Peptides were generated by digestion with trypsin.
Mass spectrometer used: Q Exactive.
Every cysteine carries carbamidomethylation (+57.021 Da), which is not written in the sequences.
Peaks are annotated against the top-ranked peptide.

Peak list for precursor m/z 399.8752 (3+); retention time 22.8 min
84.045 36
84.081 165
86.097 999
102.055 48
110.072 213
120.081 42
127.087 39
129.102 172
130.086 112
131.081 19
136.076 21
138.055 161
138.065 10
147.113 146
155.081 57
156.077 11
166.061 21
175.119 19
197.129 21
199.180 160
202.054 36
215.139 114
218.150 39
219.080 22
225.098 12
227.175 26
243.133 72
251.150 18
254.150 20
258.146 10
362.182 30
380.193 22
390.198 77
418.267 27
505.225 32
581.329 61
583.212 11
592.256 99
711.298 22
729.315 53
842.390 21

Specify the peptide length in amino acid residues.
11 residues in total.

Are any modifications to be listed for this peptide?
Modified: yes (deamidation on N7).

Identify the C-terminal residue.
K, lysine.

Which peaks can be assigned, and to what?
imm(E-H2O): 84.045
imm(K-NH3): 84.081
imm(L/I): 86.097
imm(E): 102.055
imm(H): 110.072
y1-H2O: 129.102
y1-NH3: 130.086
y1: 147.113
a2: 199.180
int LE-CO: 215.139
int HS: 225.098
b2: 227.175
int LE: 243.133
int IH: 251.150
y2-H2O: 258.146
y10 3+: 362.182
int EIH: 380.193
y4: 390.198
y5: 505.225
y6: 592.256
y7-H2O: 711.298
y7: 729.315

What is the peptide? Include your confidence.
LLEIHSN[Deamidated]GGEK, near certain